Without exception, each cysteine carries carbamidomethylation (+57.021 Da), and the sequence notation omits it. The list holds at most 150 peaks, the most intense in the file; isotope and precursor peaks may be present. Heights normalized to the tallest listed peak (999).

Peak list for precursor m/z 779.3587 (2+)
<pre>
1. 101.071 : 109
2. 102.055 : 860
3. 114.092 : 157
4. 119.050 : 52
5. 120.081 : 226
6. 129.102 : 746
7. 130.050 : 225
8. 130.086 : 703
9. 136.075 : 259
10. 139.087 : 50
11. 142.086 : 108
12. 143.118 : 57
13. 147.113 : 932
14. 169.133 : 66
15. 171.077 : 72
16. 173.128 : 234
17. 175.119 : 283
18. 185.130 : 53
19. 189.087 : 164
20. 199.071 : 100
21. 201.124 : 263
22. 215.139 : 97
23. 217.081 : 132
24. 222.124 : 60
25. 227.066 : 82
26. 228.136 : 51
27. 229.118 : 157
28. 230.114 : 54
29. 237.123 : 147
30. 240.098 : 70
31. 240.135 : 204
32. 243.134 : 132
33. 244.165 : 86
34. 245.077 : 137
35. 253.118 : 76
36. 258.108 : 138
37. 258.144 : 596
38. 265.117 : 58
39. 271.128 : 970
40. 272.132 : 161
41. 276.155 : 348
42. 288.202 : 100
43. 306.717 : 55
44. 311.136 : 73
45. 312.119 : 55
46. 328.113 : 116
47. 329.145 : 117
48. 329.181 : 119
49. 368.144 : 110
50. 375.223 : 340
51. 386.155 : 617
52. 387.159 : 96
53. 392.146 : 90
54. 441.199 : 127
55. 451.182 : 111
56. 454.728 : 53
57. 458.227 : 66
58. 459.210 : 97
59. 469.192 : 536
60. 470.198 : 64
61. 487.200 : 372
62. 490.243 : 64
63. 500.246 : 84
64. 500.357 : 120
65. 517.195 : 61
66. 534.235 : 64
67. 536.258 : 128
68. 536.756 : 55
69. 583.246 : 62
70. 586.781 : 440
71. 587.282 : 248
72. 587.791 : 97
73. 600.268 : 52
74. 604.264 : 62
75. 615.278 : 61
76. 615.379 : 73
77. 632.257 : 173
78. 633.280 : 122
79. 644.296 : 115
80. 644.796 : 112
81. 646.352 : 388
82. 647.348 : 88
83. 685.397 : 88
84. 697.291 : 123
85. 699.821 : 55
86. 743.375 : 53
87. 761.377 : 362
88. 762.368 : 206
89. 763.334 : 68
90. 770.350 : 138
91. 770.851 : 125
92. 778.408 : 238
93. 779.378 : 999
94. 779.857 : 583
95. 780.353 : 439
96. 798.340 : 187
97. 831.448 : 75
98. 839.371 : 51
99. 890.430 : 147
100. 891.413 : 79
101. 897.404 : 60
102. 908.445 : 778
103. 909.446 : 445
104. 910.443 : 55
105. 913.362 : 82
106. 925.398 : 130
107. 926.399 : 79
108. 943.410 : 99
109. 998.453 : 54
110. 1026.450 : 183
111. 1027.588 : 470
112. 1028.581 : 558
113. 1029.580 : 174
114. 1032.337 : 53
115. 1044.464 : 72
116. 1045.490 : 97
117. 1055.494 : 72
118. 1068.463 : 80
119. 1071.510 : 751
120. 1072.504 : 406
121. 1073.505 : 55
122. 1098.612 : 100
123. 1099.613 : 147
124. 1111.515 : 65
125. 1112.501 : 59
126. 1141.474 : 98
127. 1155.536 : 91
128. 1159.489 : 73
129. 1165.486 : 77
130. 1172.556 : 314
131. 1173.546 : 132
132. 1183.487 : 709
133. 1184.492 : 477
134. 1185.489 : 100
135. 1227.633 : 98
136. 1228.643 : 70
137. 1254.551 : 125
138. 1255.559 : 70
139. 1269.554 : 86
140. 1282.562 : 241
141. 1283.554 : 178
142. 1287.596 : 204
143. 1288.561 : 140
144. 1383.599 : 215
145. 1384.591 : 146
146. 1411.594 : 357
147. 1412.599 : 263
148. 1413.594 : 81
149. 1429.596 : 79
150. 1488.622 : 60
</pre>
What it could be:
* (fo)-LEDTYFDRDVEK | 90%
Modified residues: formylation on the N-terminus; Calculated mass: 1556.6995 Da; Mass error: +2.2 ppm; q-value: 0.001; Protein: Hydroxymethylglutaryl-CoA synthase, cytoplasmic (HMGCS1, Q01581); Protein positions: 306-317; Neutral mass: 1556.703 Da
Ions assigned:
imm. E: 102.055
a1: 114.092
imm. F: 120.081
y1-H2O: 129.102
y1-NH3: 130.086
imm. Y: 136.075
b1: 142.086
y1: 147.113
int. DT-CO: 189.087
int. DT-H2O: 199.071
int. VE-CO: 201.124
int. DT: 217.081
int. ED-H2O: 227.066
int. VE: 229.118
int. TY-CO: 237.123
a2: 243.134
int. ED: 245.077
b2-H2O: 253.118
y2-H2O: 258.144
int. TY: 265.117
b2: 271.128
int. DR: 272.132
y2: 276.155
int. YF: 311.136
b3-H2O: 368.144
y3: 375.223
b3: 386.155
int. DRD: 387.159
y7 2+: 454.728
a4: 459.210
b4-H2O: 469.192
b4-H2O iso1: 470.198
b4: 487.200
int. RDVE: 500.246
y8 2+: 536.258
y8 2+ iso1: 536.756
b9-H2O 2+: 583.246
y9 2+: 586.781
y9 2+ iso1: 587.282
b5-H2O: 632.257
y10 2+: 644.296
y10 2+ iso1: 644.796
y5: 646.352
b11-H2O 2+: 697.291
y6: 761.377
prec-H2O 2+: 770.350
prec-H2O 2+ iso1: 770.851
y7-H2O: 890.430
y7-NH3: 891.413
y7: 908.445
y7 iso1: 909.446
y7 iso2: 910.443
b8: 1068.463
y8: 1071.510
y8 iso1: 1072.504
y8 iso2: 1073.505
y9-NH3: 1155.536
b9-H2O: 1165.486
y9: 1172.556
b9: 1183.487
b9 iso1: 1184.492
b9 iso2: 1185.489
b10: 1282.562
a11: 1383.599
a11 iso1: 1384.591
b11: 1411.594
b11 iso1: 1412.599
b11 iso2: 1413.594

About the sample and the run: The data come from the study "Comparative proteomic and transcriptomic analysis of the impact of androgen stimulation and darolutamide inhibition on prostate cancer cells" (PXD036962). The specimen is from Homo sapiens. Recorded for this sample: strain: VCaP; material: prostate cancer cell line. Digestion: trypsin. Acquisition: HCD on Q Exactive Plus.